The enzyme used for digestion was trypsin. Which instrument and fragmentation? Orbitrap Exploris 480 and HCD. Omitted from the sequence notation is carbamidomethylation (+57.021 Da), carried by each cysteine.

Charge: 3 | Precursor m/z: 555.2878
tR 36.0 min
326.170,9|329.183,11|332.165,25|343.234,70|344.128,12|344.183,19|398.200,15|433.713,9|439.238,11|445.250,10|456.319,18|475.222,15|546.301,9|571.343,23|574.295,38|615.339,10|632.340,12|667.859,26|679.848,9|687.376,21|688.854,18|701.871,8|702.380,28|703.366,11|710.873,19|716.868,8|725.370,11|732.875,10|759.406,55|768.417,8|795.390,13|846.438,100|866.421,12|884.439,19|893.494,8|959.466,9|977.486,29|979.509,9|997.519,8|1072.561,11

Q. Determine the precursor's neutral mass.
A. With 1.00728 as the proton mass, (m/z − 1.00728) × 3 = 1662.842 Da.

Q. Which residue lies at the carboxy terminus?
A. The residue is lysine (K).

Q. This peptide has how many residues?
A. A total of 15 residues.

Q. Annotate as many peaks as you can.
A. y3+ +PVK (343.23); y4+ +L (456.32); y5+ +D (571.34); y6+ +M (702.38); y7+ +G (759.41); y8+ +S (846.44); y9+ +M (977.49); b3+ +LET (344.18); b4+ +M (475.22); b5+ +V (574.30); b6+ +L (687.38); y9-H2O+ (959.47); y10-H2O+ (1072.56); b3-H2O+ (326.17); internal TMV (332.17); internal TMVL (445.25)

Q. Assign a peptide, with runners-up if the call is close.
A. LETMVLMSGMDLPVK (prob. 99%)

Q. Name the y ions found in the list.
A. y3, y4, y5, y6, y7, y8 and y9.